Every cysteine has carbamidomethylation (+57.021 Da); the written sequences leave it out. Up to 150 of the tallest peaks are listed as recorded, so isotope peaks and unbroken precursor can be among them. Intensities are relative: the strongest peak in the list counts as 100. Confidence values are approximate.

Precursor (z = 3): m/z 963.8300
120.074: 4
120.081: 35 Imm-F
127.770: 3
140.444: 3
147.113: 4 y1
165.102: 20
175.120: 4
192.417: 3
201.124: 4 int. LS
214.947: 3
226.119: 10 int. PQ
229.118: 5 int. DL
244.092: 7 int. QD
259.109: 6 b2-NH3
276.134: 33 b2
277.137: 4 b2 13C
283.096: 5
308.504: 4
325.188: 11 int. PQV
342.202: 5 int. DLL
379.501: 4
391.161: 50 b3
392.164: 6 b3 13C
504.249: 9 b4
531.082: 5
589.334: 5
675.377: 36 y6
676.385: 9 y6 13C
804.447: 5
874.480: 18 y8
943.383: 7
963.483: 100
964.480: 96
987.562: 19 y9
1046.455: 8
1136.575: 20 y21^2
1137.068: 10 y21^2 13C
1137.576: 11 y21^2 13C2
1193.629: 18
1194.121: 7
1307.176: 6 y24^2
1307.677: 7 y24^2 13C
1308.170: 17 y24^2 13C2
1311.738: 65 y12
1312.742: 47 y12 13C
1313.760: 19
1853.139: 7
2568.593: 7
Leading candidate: FQDLLSEENESTALPQVLAQPSTSRK isolated at M+1
Probability: 90%
Other candidates: none
Molecular formula: C124H202N34O45
Monoisotopic mass: 2887.4563 Da
Explained intensity: 57%
Bond coverage: 9 of 25
Source protein: Serine/threonine-protein kinase Chk2 (CHEK2, O96017)
Position in protein: 495-520
Species: Homo sapiens
Observed mass: 2888.468 Da (M+1 peak)
Order taken from the database: F1-Q2, S6-L14, P15-V17, A19-Q20, P21-R25

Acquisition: Derived from Homo sapiens. The sample: strain: HEK293T; material: cells; method: Q Exactive, data-dependent MS/MS. Digestion enzyme: trypsin. Method used for fragmentation: HCD.